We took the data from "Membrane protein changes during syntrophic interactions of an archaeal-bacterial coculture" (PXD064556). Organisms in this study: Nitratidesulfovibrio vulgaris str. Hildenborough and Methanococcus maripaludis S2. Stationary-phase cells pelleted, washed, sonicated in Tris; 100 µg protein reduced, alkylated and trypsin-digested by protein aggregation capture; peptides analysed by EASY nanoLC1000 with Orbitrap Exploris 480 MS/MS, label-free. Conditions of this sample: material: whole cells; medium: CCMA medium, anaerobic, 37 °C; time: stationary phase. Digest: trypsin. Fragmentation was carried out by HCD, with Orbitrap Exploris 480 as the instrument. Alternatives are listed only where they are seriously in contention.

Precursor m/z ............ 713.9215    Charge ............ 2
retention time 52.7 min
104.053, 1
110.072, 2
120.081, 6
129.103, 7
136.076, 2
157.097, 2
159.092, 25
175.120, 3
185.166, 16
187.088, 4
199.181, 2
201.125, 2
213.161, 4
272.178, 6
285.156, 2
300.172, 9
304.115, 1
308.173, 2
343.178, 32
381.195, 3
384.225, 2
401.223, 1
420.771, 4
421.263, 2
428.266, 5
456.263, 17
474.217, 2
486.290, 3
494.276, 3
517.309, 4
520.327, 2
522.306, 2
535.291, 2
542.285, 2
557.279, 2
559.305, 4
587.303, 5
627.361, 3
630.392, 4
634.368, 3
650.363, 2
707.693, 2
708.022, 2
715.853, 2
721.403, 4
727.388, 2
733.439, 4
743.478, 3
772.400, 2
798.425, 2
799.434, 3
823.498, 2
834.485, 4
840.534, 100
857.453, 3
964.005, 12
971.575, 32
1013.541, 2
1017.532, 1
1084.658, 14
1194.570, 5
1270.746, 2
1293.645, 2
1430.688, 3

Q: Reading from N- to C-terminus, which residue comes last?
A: Arginine (R).

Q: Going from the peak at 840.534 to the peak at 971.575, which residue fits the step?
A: The distance between the peaks is 131.041, which fits the residue mass of methionine (M), 131.040.

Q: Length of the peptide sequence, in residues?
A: 13 residues.

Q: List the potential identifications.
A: GVWLMPLLSVVGR, 0.99

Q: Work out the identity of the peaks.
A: 175.120 = y1+; 517.309 = y5+; 630.392 = y6+; 743.478 = y7+; 840.534 = y8+; 420.771 = y8++; 971.575 = y9+; 486.290 = y9++; 1084.658 = y10+; 1270.746 = y11+; 157.097 = b2+; 343.178 = b3+; 456.263 = b4+; 587.303 = b5+; 627.361 = y11-NH3++; 129.103 = a2+; 428.266 = a4+; 559.305 = a5+; 201.125 = internal LS; 272.178 = internal WL-CO; 300.172 = internal WL; 104.053 = imm. M; 159.092 = imm. W

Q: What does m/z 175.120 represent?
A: Peak m/z 175.120 -> y1+: the last residue (R), charge 1+.

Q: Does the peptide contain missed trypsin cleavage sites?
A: The peptide contains none.